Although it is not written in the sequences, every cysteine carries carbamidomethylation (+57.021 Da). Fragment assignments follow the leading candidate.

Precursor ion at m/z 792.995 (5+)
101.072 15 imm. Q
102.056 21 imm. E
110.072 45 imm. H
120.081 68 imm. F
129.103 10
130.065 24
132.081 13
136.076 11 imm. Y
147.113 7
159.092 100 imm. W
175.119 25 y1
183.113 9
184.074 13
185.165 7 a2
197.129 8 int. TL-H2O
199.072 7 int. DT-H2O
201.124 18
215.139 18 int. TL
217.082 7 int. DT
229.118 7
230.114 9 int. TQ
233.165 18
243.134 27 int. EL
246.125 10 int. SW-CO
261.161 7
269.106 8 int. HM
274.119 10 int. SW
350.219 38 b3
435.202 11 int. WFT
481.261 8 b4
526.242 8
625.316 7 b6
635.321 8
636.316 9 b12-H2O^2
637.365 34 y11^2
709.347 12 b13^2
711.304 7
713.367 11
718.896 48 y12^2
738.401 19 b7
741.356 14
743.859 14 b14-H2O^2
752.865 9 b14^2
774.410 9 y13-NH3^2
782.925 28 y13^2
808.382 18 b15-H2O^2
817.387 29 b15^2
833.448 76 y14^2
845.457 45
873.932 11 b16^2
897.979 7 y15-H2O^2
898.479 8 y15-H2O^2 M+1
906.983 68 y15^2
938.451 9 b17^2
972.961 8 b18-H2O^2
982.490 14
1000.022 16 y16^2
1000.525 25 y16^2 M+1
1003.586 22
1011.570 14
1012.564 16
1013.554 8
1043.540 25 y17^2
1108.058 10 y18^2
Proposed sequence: VLHMSGLPHDTTQSELESWFTQYGGRPIAFWTLR
Confidence in the match: 0.99
Matched intensity: 77%
Bonds covered: 16 of 33
Protein: RNA binding protein (NCU06684, V5ILH6)
Stretches of unproven order: V1-H3, S5-G6, P8-Q13, G24-L33

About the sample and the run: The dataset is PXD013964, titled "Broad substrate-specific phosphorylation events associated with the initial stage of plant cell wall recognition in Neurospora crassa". Origin (species): Neurospora crassa. The study asks how Neurospora crassa changes protein phosphorylation in the first minutes after sensing plant cell wall-related sugars. Sucrose-grown wild-type mycelium was starved briefly, then shifted for 2 min to D-galacturonic acid plus L-rhamnose, D-glucose, D-xylose, cellobiose or glucomannodextrins, or kept for 1 h without carbon, with 4 biological replicates. Global proteome and IMAC-enriched phosphoproteome were measured label-free. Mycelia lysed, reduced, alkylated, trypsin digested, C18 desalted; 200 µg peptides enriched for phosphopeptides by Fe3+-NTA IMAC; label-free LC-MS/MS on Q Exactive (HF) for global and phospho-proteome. Peptides were produced with trypsin as the protease.